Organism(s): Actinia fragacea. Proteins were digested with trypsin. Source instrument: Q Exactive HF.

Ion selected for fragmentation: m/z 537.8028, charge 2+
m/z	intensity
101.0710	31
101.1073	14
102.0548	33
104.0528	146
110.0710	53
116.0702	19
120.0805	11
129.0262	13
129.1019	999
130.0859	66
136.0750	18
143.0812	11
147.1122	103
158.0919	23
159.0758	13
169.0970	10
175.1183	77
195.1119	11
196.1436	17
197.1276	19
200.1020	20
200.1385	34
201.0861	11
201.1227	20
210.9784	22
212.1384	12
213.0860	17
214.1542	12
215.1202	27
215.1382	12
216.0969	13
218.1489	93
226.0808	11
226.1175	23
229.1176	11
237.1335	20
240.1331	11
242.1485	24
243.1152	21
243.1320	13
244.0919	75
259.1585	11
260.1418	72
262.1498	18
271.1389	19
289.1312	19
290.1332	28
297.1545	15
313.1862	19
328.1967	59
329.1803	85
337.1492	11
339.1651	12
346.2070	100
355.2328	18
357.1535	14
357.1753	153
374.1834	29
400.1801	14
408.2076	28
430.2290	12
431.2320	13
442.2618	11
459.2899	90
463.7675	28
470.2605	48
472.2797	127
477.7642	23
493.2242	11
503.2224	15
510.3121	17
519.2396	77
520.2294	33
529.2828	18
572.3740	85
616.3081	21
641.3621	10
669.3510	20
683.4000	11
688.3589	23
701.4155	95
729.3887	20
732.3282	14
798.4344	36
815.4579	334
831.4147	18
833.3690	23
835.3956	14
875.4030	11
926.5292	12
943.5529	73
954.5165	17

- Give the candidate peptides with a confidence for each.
  1. MKNELIQAK	99%

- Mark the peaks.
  {"imm(Q)": 101.0710, "imm(K)": 101.1073, "imm(E)": 102.0548, "imm(M)": 104.0528, "y1-18": 129.1019, "y1-17": 130.0859, "y1": 147.1122, "int QA": 200.1020, "y2-18": 200.1385, "y2-17": 201.1227, "int IQ-28": 214.1542, "int EL-28": 215.1382, "int NE-28": 216.0969, "y2": 218.1489, "int NE-18": 226.0808, "int IQ": 242.1485, "b2-17": 243.1152, "int EL": 243.1320, "int NE": 244.0919, "b2": 260.1418, "int IQA": 313.1862, "y3-18": 328.1967, "y3-17": 329.1803, "int NEL-18": 339.1651, "y3": 346.2070, "int LIQ": 355.2328, "b3-17": 357.1535, "int NEL": 357.1753, "b3": 374.1834, "y4-17": 442.2618, "y4": 459.2899, "y8-17^2": 463.7675, "int NELI": 470.2605, "y8^2": 472.2797, "b4": 503.2224, "p-17^2": 529.2828, "y5": 572.3740, "b5": 616.3081, "y6-18": 683.4000, "y6": 701.4155, "b6": 729.3887, "y7-17": 798.4344, "y7": 815.4579, "y8-17": 926.5292, "y8": 943.5529}

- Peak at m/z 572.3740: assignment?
  The peak at m/z 572.3740 belongs to y5, i.e. the last 5 residues (LIQAK), charge 1+.

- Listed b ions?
  b2, b3, b4, b5 and b6.